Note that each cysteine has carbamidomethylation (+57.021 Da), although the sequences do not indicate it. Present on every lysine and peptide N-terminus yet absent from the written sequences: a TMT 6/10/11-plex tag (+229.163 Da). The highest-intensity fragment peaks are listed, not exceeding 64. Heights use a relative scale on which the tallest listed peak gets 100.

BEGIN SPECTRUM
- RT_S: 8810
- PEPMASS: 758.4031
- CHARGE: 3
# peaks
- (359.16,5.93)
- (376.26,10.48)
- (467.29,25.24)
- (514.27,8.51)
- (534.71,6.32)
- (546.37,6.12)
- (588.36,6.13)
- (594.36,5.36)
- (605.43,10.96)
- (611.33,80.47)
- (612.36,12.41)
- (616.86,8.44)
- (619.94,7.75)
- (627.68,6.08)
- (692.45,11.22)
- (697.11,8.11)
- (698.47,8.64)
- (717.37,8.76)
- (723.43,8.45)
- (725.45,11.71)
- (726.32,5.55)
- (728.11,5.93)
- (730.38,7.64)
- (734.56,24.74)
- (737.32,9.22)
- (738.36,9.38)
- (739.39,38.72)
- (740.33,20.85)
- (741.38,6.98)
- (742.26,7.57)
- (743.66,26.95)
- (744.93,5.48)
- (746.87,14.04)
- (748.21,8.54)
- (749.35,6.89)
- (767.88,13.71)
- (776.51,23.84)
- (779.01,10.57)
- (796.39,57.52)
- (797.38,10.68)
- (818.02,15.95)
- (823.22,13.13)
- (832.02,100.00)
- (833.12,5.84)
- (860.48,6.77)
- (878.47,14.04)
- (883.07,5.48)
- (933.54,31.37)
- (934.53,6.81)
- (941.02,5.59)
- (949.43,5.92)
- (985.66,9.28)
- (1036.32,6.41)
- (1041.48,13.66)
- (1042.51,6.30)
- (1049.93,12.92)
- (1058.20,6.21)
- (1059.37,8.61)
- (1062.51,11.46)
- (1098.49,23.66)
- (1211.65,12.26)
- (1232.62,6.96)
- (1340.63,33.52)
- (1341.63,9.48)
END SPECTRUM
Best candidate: YLVSWYGLEHGQPPIER
How sure: confident, 99%
Lower-ranked matches: none in contention
Precursor mass error: +1.4 ppm | Cleavages seen: 14 of 16 | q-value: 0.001 | Species: Homo sapiens | Termini: one end was not made by the enzyme
Fragment assignments:
467.29	y8^2+
514.27	y4
594.36	y5-NH3
605.43	b3
611.33	y5
612.36	y5 13C
616.86	y11^2+
627.68	y16^3+
692.45	b4
698.47	y12^2+
730.38	b10-H2O^2+
739.39	y6
740.33	y6 13C
767.88	b11^2+
796.39	y7
797.38	y7 13C
832.02	b12^2+
860.48	b5-H2O
878.47	b5
933.54	y8
934.53	y8 13C
941.02	y16^2+
985.66	b15^2+
1049.93	b16^2+
1062.51	y9
1098.49	b7
1211.65	b8
1232.62	y11
1340.63	b9
1341.63	b9 13C

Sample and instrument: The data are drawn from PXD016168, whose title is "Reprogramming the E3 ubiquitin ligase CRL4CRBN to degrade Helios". Sample species: Homo sapiens. Proteins were cut into peptides with trypsin. Fragmentation by CID; spectra measured on Orbitrap Fusion Lumos. Fragment masses are of low resolution, good to about 0.5 m/z.